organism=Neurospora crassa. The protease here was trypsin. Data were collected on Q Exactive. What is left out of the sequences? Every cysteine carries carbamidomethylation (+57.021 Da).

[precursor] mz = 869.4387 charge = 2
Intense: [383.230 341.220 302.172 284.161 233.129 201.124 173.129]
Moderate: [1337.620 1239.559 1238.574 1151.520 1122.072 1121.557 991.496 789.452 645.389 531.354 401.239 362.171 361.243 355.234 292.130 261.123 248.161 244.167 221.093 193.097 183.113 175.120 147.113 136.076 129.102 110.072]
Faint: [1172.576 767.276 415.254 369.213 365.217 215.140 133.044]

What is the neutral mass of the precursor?
Neutral mass = 2 × (m/z − 1.00728) = 1736.863 Da.

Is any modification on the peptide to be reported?
Negative.

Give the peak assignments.
147.11 is y1; 248.16 is y2; 361.24 is y3; 531.35 is y5; 645.39 is y6; 789.45 is y8; 991.50 is y10; 1151.52 is y11; 1238.57 is y12; 1337.62 is y13; 201.12 is b2; 302.17 is b3; 401.24 is b4; 129.10 is y1-H2O; 183.11 is b2-H2O; 284.16 is b3-H2O; 383.23 is b4-H2O; 173.13 is a2; 215.14 is internal LT; 133.04 is Imm-C(cam)

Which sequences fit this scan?
1) SLTVVSCSDGSNGLITK (confidence 99%)

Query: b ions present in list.
b2, b3 and b4.

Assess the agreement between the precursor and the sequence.
+0.8 ppm, based on a calculated m/z of 869.4380.

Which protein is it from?
Clock controlled protein CCG-14 (ccg-14, Q1K679), residues 33 to 49.